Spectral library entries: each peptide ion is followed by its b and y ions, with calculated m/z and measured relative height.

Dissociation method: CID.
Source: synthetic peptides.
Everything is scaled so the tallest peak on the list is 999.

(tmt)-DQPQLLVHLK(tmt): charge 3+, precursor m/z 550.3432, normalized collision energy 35
313.713 ... 579 <y3 2+>, 345.197 ... 80 <b1>, 363.247 ... 150 <y4 2+>, 376.276 ... 769 <y1>,
419.789 ... 80 <y5 2+>, 473.256 ... 250 <b2>, 476.331 ... 40 <y6 2+>, 489.360 ... 999 <y2>,
570.308 ... 10 <b3>, 580.835 ... 639 <b8 2+>, 588.887 ... 30 <y8 2+>, 626.419 ... 989 <y3>,
637.377 ... 320 <b9 2+>, 652.916 ... 20 <y9 2+>, 698.367 ... 350 <b4>, 725.487 ... 320 <y4>,
811.451 ... 420 <b5>, 838.571 ... 70 <y5>, 924.535 ... 340 <b6>, 951.655 ... 20 <y6>,
1023.604 ... 400 <b7>

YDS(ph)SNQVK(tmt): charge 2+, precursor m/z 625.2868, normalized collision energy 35
279.098 ... 40 <b2>, 359.226 ... 40 <y4 2+>, 376.276 ... 999 <y1>, 402.742 ... 20 <y5 2+>,
446.096 ... 80 <b3>, 475.344 ... 440 <y2>, 486.242 ... 90 <y6 2+>, 533.128 ... 40 <b4>,
543.755 ... 60 <y7 2+>, 603.403 ... 390 <y3>, 647.171 ... 40 <b5>, 717.446 ... 110 <y4>,
775.229 ... 100 <b6>, 804.478 ... 70 <y5>, 874.298 ... 140 <b7>, 971.476 ... 50 <y6>

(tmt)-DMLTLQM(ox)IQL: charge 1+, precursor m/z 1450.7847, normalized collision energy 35
476.238 ... 50 <b2>, 589.322 ... 150 <b3>, 648.339 ... 20 <y5>, 690.369 ... 200 <b4>,
803.453 ... 440 <b5>, 862.470 ... 10 <y7>, 931.512 ... 789 <b6>, 975.554 ... 10 <y8>,
1078.547 ... 490 <b7>, 1106.595 ... 30 <y9>, 1191.631 ... 999 <b8>, 1319.690 ... 959 <b9>

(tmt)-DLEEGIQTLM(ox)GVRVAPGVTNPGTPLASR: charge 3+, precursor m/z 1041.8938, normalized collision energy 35
716.366 ... 166 <b4>, 929.501 ... 166 <b15 2+>, 1006.538 ... 500 <b17 2+>, 1014.531 ... 999 <b7>,
1163.617 ... 333 <b20 2+>, 1204.658 ... 333 <y24 2+>, 1266.680 ... 333 <y13>, 1269.179 ... 333 <y25 2+>,
1390.242 ... 333 <y27 2+>

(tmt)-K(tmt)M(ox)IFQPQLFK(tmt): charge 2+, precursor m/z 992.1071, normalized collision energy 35
376.276 ... 230 <y1>, 523.344 ... 230 <y2>, 587.428 ... 270 <b1>, 610.367 ... 10 <b6 2+>,
636.428 ... 160 <y3>, 674.397 ... 70 <b7 2+>, 698.897 ... 80 <y9 2+>, 730.939 ... 150 <b8 2+>,
734.464 ... 100 <b2>, 764.487 ... 50 <y4>, 804.473 ... 80 <b9 2+>, 847.548 ... 110 <b3>,
861.540 ... 999 <y5>, 994.616 ... 20 <b4>, 1122.675 ... 450 <b5>, 1136.667 ... 250 <y7>,
1249.751 ... 100 <y8>, 1347.786 ... 50 <b7>, 1396.786 ... 150 <y9>, 1460.870 ... 90 <b8>,
1607.938 ... 120 <b9>

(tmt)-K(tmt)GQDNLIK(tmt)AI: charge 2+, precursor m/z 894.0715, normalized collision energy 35
501.293 ... 20 <b5 2+>, 557.835 ... 30 <b6 2+>, 560.397 ... 200 <y3>, 587.428 ... 150 <b1>,
614.377 ... 30 <b7 2+>, 644.450 ... 40 <b2>, 673.481 ... 70 <y4>, 772.508 ... 50 <b3>,
786.565 ... 40 <y5>, 793.006 ... 999 <b8 2+>, 828.524 ... 460 <b9 2+>, 887.535 ... 320 <b4>,
900.608 ... 250 <y6>, 1001.578 ... 60 <b5>, 1015.635 ... 40 <y7>, 1114.662 ... 110 <b6>,
1143.693 ... 10 <y8>, 1200.715 ... 170 <y9>, 1227.746 ... 180 <b7>

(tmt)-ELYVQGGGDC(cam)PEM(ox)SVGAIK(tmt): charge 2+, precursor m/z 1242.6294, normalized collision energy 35
376.276 ... 187 <y1>, 472.297 ... 187 <b2>, 489.360 ... 125 <y2>, 617.418 ... 312 <y4>,
635.360 ... 375 <b3>, 716.487 ... 125 <y5>, 734.429 ... 437 <b4>, 803.519 ... 125 <y6>,
862.487 ... 500 <b5>, 919.509 ... 125 <b6>, 950.554 ... 62 <y7>, 976.530 ... 125 <b7>,
1033.552 ... 62 <b8>, 1148.578 ... 999 <b9>, 1176.650 ... 250 <y9>, 1308.609 ... 312 <b10>,
1336.680 ... 500 <y10>, 1508.729 ... 62 <y12>, 1534.704 ... 187 <b12>, 1565.750 ... 62 <y13>,
1622.772 ... 312 <y14>, 1681.740 ... 62 <b13>, 1750.830 ... 187 <y15>, 1849.899 ... 187 <y16>,
1867.840 ... 125 <b15>, 1995.899 ... 62 <b17>